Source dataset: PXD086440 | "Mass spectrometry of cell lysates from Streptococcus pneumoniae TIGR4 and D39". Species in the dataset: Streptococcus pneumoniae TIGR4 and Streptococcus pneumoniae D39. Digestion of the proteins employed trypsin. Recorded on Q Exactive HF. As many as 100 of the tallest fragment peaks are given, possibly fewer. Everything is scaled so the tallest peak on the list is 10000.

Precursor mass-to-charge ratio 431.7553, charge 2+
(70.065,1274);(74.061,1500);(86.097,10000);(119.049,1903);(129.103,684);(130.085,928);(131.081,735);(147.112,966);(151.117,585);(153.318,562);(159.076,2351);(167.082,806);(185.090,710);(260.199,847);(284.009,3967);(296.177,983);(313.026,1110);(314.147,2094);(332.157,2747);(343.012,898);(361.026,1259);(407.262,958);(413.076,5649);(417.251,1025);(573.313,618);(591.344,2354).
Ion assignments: 147.11 (y1) | 260.20 (y2) | 407.26 (y3) | 591.34 (y5) | 296.18 (y5(2+)) | 159.08 (b2) | 129.10 (y1-H2O) | 130.09 (y1-NH3) | 74.06 (a1) | 131.08 (a2) | 167.08 (int. PS-H2O) | 185.09 (int. PS) | 314.15 (int. PSF-H2O) | 332.16 (int. PSF) | 70.07 (imm P) | 86.10 (imm L/I)
Suggested sequence: TGLPSFLK
Estimated confidence: 99%
Alternative assignments: none found
Mods: none
Formula: C41H67N9O11
Explained intensity: 63%
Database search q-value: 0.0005
From protein: ATP synthase subunit delta (atpH, Q04HT6)
Taxon: Streptococcus pneumoniae
Precursor neutral mass: 861.496 Da
Stretches of unproven order: T1-G2, P4-S5